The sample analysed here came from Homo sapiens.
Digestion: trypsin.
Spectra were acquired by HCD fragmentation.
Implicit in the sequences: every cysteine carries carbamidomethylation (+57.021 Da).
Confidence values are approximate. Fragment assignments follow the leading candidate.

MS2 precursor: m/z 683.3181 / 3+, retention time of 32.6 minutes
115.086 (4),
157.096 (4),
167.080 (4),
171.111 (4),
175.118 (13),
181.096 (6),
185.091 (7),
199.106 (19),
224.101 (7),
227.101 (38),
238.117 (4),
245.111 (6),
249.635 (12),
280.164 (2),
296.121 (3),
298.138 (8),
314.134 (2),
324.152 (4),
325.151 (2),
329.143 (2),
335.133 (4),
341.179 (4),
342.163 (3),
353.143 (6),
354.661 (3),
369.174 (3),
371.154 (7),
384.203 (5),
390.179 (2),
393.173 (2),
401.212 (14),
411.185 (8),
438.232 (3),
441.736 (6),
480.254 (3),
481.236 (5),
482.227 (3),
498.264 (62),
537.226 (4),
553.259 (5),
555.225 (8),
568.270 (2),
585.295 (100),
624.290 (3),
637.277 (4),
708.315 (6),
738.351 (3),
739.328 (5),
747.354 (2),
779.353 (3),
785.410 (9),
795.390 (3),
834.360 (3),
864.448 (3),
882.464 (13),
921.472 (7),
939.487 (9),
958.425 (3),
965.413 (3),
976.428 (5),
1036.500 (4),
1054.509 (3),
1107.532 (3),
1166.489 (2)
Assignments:
ion	m/z
y1 +R	175.118
y3 +PE	401.212
y4 +P	498.264
y4(2+)	249.635
y5 +S	585.295
y7 +TV	785.410
y8 +P	882.464
y8(2+)	441.736
y9 +G	939.487
y10 +D	1054.509
y15(2+)	747.354
b4	371.154
b13	1166.489
y4-H2O	480.254
y4-NH3	481.236
y5-NH3	568.270
y7-H2O(2+)	384.203
y8-H2O	864.448
y9-H2O	921.472
y10-H2O	1036.500
y11-H2O	1107.532
y15-H2O(2+)	738.351
b3-H2O	224.101
b4-H2O	353.143
b6-H2O	537.226
b9-H2O	834.360
b11-H2O	976.428
internal SP-CO	157.096
internal SP-H2O	167.080
internal PT-CO	171.111
internal PT-H2O	181.096
internal SP	185.091
internal PT	199.106
internal PE	227.101
internal SPE-H2O	296.121
internal PEA	298.138
internal SPE	314.134
internal PEP	324.152
internal AAAD	329.143
internal PEAA	369.174
internal SPEP	411.185
internal PSPEAA	553.259
internal PEPSPE	637.277
Top candidate: GSPEPSPEAAADGPTVSPPER [very high]
Calculated monoisotopic mass: 2046.9494 Da; Mass error: -8.3 ppm; Explained intensity: 85%; Protein: PDZ domain-containing protein MAGIX (MAGIX, Q9H6Y5); Protein's organism: Homo sapiens; Residues the ladder does not order: G1-E4, P5-S6, P7-A11, T15-V16, P19-E20